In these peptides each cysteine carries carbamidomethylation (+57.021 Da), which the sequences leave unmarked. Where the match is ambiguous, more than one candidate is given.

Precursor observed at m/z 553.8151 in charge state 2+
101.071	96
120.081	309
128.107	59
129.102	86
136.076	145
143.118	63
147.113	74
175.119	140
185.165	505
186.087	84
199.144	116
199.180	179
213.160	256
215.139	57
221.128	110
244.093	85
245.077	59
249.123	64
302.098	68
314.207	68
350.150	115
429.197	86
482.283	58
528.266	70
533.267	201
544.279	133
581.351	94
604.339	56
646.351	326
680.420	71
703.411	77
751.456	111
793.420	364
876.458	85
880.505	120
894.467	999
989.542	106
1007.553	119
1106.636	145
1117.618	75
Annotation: 894.467 (y7+), 185.165 (a2+), 793.420 (y6+), 646.351 (y5+), 120.081 (immonium F), 213.160 (b2+), 533.267 (y4+), 175.119 (y1+), 1007.553 (y8+), 221.128 (internal TF-CO), 989.542 (y8-H2O+), 101.071 (immonium Q), 876.458 (y7-H2O+), 314.207 (b3+), 249.123 (internal TF), 215.139 (internal LT)
Candidates, best first: {"VLTFLQTER": 0.99}
Modified residues: none
Molecular formula: C50H83N13O15
Theoretical neutral mass: 1105.6132 Da
Precursor mass error: +2.2 ppm
Share of listed intensity explained: 63%
Backbone bonds with an ion: 6 of 8
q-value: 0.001

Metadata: The sample was taken from Nicotiana benthamiana. The peptides come from proteins digested with trypsin. Processing: isotope clusters collapsed and converted to charge 1; other peaks left as measured.